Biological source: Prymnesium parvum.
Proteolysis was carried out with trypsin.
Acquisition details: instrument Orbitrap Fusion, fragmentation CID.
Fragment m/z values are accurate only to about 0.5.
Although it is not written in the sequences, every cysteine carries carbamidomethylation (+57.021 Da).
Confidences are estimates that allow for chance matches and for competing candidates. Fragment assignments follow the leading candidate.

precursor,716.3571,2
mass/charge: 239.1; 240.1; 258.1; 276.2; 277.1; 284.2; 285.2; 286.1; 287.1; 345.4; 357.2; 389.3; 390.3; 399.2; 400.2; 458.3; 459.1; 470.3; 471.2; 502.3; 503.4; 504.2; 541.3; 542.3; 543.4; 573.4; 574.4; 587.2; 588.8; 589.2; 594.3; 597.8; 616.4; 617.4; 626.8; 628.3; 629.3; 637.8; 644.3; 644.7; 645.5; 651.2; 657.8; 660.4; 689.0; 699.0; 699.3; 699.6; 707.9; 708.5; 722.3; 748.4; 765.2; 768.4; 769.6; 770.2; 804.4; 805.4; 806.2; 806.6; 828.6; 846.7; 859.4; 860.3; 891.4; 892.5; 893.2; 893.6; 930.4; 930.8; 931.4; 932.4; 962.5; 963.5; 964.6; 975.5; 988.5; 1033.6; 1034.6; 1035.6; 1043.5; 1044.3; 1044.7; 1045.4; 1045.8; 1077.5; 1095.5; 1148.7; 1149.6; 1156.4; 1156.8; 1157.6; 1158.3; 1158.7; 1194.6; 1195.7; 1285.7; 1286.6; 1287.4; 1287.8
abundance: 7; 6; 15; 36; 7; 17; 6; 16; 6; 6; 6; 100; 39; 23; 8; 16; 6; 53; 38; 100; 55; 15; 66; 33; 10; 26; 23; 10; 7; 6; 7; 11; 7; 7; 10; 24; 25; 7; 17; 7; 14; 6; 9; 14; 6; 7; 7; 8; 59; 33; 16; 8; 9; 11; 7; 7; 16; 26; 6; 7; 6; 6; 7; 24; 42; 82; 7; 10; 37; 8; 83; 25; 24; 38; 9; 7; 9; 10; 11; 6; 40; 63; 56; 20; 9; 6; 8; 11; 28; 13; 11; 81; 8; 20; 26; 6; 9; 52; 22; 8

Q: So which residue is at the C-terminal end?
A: Lysine (K).

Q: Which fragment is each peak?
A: y2 = 276.2; y3 = 389.3; y4 = 502.3; y5 = 573.4; y6 = 644.3; y7 = 804.4; y8 = 891.4; y9 = 962.5; y10 = 1033.6; y11 = 1148.7; b3 = 284.2; b4 = 399.2; b5 = 470.3; b6 = 541.3; b7 = 628.3; b9 = 859.4; b10 = 930.4; b11 = 1043.5; b13 = 1285.7; y2-H2O = 258.1; b4 isotope = 400.2

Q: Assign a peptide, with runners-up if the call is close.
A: (ac)-AGLDAASCAALLEK [almost certain]

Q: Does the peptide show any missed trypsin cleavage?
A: No missed cleavages.